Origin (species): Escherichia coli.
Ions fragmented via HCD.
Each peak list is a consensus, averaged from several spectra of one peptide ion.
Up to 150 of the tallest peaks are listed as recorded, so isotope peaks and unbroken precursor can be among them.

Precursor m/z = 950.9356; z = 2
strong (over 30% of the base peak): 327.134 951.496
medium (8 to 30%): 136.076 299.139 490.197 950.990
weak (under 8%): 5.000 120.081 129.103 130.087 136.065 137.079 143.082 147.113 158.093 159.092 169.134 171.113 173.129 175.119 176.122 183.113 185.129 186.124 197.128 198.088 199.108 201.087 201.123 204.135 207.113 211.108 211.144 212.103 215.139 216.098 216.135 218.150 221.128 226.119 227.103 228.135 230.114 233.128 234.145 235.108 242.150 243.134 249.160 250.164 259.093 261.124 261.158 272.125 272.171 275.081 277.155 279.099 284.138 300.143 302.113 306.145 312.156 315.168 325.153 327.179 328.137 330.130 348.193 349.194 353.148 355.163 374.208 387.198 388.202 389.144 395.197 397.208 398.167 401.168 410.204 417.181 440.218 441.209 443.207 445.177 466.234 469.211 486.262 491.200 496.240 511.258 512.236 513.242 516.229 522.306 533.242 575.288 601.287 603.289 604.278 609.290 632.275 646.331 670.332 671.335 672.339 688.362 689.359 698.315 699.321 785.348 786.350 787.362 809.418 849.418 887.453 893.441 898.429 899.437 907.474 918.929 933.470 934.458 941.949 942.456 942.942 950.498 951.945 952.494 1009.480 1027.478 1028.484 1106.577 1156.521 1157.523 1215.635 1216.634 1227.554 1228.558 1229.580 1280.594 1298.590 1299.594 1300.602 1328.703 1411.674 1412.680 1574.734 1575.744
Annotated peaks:
| m/z | ion |
|---|---|
| 327.134 | b2 |
| 136.076 | imm Y |
| 299.139 | a2 |
| 490.197 | b3 |
| 785.348 | y6 |
| 1298.590 | y11 |
| 249.160 | int YI-CO |
| 512.236 | y4 |
| 1299.594 | y11 M+1 |
| 1227.554 | y10 |
| 328.137 | b2 M+1 |
| 397.208 | y3 |
| 698.315 | y5 |
| 1228.558 | y10 M+1 |
| 277.155 | int YI |
| 234.145 | y2 |
| 300.143 | a2 M+1 |
| 1156.521 | y9 |
| 147.113 | y1 |
| 348.193 | int YIA |
| 389.144 | int SWD |
| 129.103 | y1-H2O |
| 898.429 | y7 |
| 786.350 | y6 M+1 |
| 491.200 | b3 M+1 |
| 1027.478 | y8 |
| 1411.674 | y12 |
| 401.168 | int AAEE |
| 440.218 | int YYI |
| 1157.523 | y9 M+1 |
| 201.123 | int IS |
| 137.079 | imm Y M+1 |
| 1412.680 | y12 M+1 |
| 330.130 | int AEE |
| 159.092 | imm W |
| 699.321 | y5 M+1 |
| 511.258 | int YYIA |
| 130.087 | y1-NH3 |
| 173.129 | int IS-CO |
| 899.437 | y7 M+1 |
| 1300.602 | y11 M+2 |
| 1028.484 | y8 M+1 |
| 513.242 | y4 M+1 |
| 441.209 | y7-NH3^2+ |
| 1574.734 | y13 |
| 1229.580 | y10 M+2 |
| 349.194 | int YIA M+1 |
| 1575.744 | y13 M+1 |
| 787.362 | y6 M+2 |
| 216.135 | y2-H2O |
| 201.087 | int AE |
| 259.093 | int EE |
| 250.164 | int YI-CO M+1 |
| 387.198 | int ISW |
| 302.113 | int WD |
| 143.082 | int AA |
| 185.129 | int IA |
| 443.207 | int AEEI |
| 243.134 | int EI |
| 279.099 | int DY |
| 272.125 | int AAE |
| 215.139 | int EI-CO |
| 183.113 | int IS-H2O |
Shortlist:
1) YYYIAAEEISWDYSK	0.99
Modifications: none | Share of listed intensity explained: 52% | Bonds covered: 13 of 14